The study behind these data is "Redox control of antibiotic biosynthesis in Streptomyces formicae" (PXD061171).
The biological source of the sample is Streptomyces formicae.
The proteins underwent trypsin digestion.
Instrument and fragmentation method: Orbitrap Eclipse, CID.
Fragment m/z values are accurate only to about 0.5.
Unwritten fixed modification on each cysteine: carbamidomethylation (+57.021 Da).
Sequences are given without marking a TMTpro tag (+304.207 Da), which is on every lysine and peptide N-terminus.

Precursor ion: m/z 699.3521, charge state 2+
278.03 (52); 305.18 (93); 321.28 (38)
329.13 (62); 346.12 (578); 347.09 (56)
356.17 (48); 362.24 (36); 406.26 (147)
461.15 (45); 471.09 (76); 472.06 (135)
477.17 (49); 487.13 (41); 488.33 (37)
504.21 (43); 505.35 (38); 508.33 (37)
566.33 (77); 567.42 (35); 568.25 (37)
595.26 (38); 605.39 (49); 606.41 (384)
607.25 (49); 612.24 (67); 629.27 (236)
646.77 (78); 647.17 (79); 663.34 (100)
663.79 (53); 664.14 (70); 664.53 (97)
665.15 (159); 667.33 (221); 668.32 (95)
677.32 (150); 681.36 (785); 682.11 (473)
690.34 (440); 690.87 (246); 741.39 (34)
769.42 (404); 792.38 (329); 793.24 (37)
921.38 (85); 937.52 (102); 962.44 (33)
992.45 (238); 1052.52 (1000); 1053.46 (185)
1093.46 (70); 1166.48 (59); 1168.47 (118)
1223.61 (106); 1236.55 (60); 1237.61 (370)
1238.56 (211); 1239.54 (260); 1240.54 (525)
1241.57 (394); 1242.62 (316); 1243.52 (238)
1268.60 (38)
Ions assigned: y3-NH3 329.13, y3 346.12, b1 406.26, b2 477.17, b3 606.41, b3 13C 607.25, y6-NH3 612.24, y6 629.27, p-H2O++ 690.34, a4 741.39, b4 769.42, y7 792.38, y7 13C 793.24, y8 921.38, b6 937.52, y9 992.45, b7 1052.52, b7 13C 1053.46, b8 1166.48, b9 1223.61
Call: TAEYPADNGR - 99%
Modifications: only the fixed ones
Calculated mass: 1396.6907 Da
Bonds covered: 8 of 9
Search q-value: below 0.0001
From protein: UDP-N-acetylglucosamine 1-carboxyvinyltransferase (KY5_6128c, A0A291QI05)
Observed mass: 1396.690 Da